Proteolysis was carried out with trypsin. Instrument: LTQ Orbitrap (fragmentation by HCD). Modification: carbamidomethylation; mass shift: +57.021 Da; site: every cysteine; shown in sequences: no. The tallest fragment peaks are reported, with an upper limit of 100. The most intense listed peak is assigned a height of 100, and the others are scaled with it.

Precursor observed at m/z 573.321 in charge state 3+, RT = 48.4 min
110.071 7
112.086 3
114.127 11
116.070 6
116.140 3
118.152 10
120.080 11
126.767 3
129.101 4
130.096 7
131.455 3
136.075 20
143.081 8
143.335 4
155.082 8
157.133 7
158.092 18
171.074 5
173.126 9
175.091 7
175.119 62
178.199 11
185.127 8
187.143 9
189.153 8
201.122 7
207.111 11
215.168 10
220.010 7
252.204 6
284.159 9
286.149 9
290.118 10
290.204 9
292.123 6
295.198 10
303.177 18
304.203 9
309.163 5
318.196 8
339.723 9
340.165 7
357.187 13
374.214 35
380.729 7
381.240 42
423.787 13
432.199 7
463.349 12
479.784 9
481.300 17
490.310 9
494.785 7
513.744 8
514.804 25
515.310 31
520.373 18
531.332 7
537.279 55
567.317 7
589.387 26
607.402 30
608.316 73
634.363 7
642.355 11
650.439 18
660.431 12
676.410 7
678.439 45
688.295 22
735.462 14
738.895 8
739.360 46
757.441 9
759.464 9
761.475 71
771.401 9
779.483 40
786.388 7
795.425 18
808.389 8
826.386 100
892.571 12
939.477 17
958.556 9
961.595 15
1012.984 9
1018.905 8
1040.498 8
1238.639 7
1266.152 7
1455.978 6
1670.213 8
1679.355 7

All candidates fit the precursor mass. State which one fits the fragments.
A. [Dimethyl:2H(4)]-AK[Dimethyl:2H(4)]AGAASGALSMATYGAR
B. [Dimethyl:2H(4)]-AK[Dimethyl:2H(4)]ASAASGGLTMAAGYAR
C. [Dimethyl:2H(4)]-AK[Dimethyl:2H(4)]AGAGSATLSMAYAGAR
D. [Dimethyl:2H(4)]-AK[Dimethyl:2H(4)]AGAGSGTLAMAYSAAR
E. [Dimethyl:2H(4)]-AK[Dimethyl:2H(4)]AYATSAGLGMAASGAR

It is C, [Dimethyl:2H(4)]-AK[Dimethyl:2H(4)]AGAGSATLSMAYAGAR.

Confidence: good
Marked peaks:
112.086 → imm. R-NH3
136.075 → imm. Y
158.092 → y1-NH3
175.119 → y1
201.122 → int LS
286.149 → y3-NH3
290.118 → int SMA
295.198 → b7-H2O^2+
303.177 → y3
304.203 → b7^2+
339.723 → b8^2+
357.187 → y4-NH3
374.214 → y4
381.240 → b9-H2O^2+
463.349 → b5
481.300 → b11-H2O^2+
490.310 → b11^2+
520.373 → b6
537.279 → y5
567.317 → precursor-H2O^3+
589.387 → b7-H2O
607.402 → b7
608.316 → y6
660.431 → b8-H2O
678.439 → b8
739.360 → y7
761.475 → b9-H2O
779.483 → b9
808.389 → y8-H2O
826.386 → y8
892.571 → b10
939.477 → y9
961.595 → b11-H2O